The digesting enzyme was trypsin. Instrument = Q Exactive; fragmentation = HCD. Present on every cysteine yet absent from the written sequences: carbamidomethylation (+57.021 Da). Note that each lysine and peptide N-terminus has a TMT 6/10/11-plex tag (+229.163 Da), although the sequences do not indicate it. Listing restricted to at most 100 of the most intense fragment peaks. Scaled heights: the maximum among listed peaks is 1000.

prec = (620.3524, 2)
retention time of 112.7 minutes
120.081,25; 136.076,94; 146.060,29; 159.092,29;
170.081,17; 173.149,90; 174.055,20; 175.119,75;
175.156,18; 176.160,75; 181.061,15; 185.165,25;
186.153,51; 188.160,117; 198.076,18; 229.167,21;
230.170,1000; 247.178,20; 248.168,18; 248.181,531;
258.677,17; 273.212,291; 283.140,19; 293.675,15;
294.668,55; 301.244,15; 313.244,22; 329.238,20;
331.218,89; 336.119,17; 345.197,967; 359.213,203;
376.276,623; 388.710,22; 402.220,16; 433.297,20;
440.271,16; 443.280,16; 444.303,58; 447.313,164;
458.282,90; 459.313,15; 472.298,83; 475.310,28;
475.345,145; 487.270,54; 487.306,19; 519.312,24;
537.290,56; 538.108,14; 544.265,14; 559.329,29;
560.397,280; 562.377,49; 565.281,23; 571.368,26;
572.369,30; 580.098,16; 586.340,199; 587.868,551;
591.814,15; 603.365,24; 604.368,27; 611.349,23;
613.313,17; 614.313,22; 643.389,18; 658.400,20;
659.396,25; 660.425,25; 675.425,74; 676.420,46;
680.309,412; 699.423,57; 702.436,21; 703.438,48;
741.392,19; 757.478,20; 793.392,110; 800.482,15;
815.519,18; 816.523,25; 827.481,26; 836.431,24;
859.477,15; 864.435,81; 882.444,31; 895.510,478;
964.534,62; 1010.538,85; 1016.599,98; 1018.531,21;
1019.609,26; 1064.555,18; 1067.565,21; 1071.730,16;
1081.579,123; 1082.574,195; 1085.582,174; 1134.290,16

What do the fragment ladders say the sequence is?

Charge 2+ and m/z 620.3524 put the neutral mass of the precursor at 1238.690 Da.

Stepping through the y ions from the C-terminus, beginning from water plus a proton (19.018):
y1 376.276: +357.258 = K(+229.16)
y2 447.313: +71.037 = A
y3 560.397: +113.084 = L/I
y4 675.425: +115.028 = D
y6 895.510: +220.085 = possibly G + Y (order not shown)
Difference between MH+ and the last y ion: 344.19 = a mass that would fit D, after taking off the terminal +229.16

b series, read from the N-terminus, starting from a proton (1.007):
b1 345.197: +344.190 = a mass that would fit D, after taking off the terminal +229.16
b2 402.220: +57.023 = G
b3 565.281: +163.061 = Y
b4 680.309: +115.028 = D
b5 793.392: +113.083 = L/I
b6 864.435: +71.043 = A
How far from the last b ion to MH+ minus water? 357.25 = K(+229.16)

What the steps support is [344.190 Da]GYDLAK; they leave the rest open. Any L could be I.

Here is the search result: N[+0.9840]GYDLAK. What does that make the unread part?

The gap of 344.190 is [+229.1629]-N[+0.9840], calculated 344.190.
Calculated mass 1238.691 Da; observed 1238.690 Da.

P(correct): 0.99
Annotated peaks:
mz,ion
136.08,immonium Y
230.17,intact tag
336.12,int. GYD
345.20,b1
376.28,y1
402.22,b2
447.31,y2
537.29,a3
560.40,y3
565.28,b3
611.35,precursor-H2O^2
658.40,y4-NH3
675.43,y4
680.31,b4
793.39,b5
836.43,a6
864.44,b6
895.51,y6